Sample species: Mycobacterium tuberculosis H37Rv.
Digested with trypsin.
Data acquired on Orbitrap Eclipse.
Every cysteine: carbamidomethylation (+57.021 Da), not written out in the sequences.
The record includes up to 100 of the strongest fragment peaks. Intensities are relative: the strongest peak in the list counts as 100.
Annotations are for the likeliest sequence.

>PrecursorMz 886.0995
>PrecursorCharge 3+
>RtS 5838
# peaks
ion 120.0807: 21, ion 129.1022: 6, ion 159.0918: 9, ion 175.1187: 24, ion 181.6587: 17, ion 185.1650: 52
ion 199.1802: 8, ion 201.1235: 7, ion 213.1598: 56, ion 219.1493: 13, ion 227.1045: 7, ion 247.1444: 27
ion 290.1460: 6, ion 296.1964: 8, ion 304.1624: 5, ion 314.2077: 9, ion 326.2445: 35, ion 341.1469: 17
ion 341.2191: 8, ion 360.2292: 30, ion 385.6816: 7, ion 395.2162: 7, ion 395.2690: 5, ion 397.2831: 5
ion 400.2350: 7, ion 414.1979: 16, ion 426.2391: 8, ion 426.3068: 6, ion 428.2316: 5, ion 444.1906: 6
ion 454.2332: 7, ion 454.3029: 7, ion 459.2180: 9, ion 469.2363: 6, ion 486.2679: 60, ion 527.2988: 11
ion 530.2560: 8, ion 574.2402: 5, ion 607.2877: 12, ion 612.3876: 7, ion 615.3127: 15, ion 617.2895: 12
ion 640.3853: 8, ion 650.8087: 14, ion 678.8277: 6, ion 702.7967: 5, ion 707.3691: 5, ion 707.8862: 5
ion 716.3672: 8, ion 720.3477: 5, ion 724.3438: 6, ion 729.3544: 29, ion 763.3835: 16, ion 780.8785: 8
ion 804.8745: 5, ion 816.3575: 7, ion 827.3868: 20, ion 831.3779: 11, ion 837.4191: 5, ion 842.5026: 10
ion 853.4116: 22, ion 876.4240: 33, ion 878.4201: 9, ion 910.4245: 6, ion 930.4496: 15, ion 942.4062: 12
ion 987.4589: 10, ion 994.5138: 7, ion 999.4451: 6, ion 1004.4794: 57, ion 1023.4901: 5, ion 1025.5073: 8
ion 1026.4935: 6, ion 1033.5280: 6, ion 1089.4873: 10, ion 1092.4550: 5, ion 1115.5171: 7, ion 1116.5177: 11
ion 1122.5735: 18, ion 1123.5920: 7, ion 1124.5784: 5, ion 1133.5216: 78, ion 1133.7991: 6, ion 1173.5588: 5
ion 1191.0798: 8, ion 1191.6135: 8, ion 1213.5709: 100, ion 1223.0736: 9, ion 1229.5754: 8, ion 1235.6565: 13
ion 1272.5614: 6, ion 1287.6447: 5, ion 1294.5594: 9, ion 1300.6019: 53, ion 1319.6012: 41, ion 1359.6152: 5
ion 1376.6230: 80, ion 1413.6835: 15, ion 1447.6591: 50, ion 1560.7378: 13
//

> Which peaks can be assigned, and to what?
175.1187 y1
459.2180 y3
574.2402 y4
385.6816 y6^2
827.3868 y7
414.1979 y7^2
942.4062 y8
1089.4873 y9
213.1598 b2
314.2077 b3
994.5138 b9
1122.5735 b10
1235.6565 b11
395.2162 y3-64
763.3835 y7-64
1229.5754 y11-64
702.7967 y12-17^2
999.4451 y17-18^2
1213.5709 y21-18^2
296.1964 b3-18
395.2690 b4-18
1033.5280 b19-17^2
185.1650 a2
120.0807 imm. F

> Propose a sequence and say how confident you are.
1. IVTVDLHTDQIQGFFDGPVDHM[+15.9949]R 99%
Looks chimeric with: VLLAGWEQFNEPVDR (2+), giving y2 290.1460, b3 326.2445, b4 397.2831, b5 454.3029, y4 486.2679, y5 615.3127, b6 640.3853, y6 729.3544, y7 876.4240, y8 1004.4794, y9 1133.5216, b11 1287.6447, y10 1319.6012, y11 1376.6230, y12 1447.6591, y13 1560.7378